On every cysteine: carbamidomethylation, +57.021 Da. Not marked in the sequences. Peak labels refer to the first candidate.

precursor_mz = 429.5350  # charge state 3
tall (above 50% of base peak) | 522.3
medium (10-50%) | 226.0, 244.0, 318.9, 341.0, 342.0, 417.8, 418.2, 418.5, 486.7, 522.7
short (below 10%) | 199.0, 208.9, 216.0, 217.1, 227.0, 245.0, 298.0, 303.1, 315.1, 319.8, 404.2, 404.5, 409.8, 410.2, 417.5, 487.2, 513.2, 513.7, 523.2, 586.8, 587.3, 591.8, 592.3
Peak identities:
522.3,y_10++
486.7,y_9++
244.0,b_2
226.0,b_2-H2O
586.8,y_11++
315.1,b_3
Putative peptide: NEADASMHGARK (confidence 0.90)
Mods: none | Chemical formula: C50H83N19O19S | Mass error: -0.1 ppm | Share of listed intensity explained: 40% | Protein: Chaperone protein DnaK (dnaK, A0A1E7YMD0) | Species: Acidithiobacillus caldus | Neutral mass: 1285.583 Da | Residues the ladder does not order: D4-K12

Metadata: In terms of species, the sample is from Acidithiobacillus caldus. Digestion of the proteins employed trypsin. The data come from LTQ Orbitrap Elite. Fragment m/z values are accurate only to about 0.5.